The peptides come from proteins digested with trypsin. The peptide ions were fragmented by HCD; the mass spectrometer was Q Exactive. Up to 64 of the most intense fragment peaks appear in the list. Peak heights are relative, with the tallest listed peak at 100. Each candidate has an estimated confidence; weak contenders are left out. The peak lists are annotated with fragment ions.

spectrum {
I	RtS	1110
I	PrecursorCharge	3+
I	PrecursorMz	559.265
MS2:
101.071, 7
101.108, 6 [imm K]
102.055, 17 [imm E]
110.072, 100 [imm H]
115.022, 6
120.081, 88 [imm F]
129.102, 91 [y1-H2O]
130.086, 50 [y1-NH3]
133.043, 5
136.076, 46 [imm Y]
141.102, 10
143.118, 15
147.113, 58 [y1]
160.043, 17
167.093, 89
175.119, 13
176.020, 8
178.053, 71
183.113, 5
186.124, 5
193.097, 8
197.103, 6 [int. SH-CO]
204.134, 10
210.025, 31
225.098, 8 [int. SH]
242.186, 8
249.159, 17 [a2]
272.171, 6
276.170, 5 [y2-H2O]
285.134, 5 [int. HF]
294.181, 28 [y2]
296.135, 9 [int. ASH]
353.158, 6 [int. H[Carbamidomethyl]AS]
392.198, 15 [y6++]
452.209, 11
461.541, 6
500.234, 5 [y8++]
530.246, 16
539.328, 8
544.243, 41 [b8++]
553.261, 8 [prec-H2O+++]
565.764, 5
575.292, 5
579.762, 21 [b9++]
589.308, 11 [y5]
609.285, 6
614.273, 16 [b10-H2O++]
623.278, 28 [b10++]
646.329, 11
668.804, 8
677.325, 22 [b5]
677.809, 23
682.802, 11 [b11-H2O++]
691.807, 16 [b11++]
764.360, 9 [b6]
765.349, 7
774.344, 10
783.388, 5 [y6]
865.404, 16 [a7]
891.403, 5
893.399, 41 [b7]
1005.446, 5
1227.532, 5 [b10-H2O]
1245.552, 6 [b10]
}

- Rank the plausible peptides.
  YIREDSEH[Carbamidomethyl]ASHFK - 90%

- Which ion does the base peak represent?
  For m/z 110.072, the assignment is imm H: the immonium ion of histidine.

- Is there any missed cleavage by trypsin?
  Missed cleavages: 1; C-terminal to R3.

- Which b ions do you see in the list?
  b5, b6, b7, b8, b9, b10 and b11.

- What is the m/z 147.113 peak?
  The m/z 147.113 peak is y1, meaning the last residue (K), charge 1+.